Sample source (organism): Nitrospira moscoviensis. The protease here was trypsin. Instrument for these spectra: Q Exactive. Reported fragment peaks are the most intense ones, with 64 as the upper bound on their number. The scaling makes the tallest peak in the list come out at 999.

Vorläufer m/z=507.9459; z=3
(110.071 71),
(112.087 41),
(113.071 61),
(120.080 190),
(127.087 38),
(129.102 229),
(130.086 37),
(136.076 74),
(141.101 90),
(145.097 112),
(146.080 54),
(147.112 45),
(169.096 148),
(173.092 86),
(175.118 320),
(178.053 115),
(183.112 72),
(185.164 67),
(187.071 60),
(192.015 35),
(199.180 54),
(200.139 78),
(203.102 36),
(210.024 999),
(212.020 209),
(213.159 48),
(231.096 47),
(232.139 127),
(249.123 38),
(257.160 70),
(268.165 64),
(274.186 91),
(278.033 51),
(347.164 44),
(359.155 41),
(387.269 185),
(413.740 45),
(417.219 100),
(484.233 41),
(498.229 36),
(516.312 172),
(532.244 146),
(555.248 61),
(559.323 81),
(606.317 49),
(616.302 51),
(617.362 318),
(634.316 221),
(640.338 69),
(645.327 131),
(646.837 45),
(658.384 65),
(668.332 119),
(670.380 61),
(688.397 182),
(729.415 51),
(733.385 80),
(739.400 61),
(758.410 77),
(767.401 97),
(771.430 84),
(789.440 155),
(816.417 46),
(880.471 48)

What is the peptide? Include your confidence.
KFTAGEVTATEIVR (prob. 99%)

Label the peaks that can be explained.
imm(R-NH3) (112.09), imm(F) (120.08), y(1) (175.12), y(2)-NH3 (257.16), y(2) (274.19), internal-TAGE (359.16), y(3) (387.27), y(4) (516.31), b(6)-H2O (616.30), y(5) (617.36), b(6) (634.32), y(6)-H2O (670.38), y(6) (688.40), b(7) (733.39), y(7)-H2O (771.43), y(7) (789.44), b(8)-H2O (816.42)
Probable co-eluting peptide: RPEDGIVLIDQNR, charge 3, m/z 508.94; its peaks: y(3) (417.22), b(4) (498.23), y(4) (532.24), b(5) (555.25), y(5) (645.33), b(6) (668.33), y(6) (758.41), b(7) (767.40)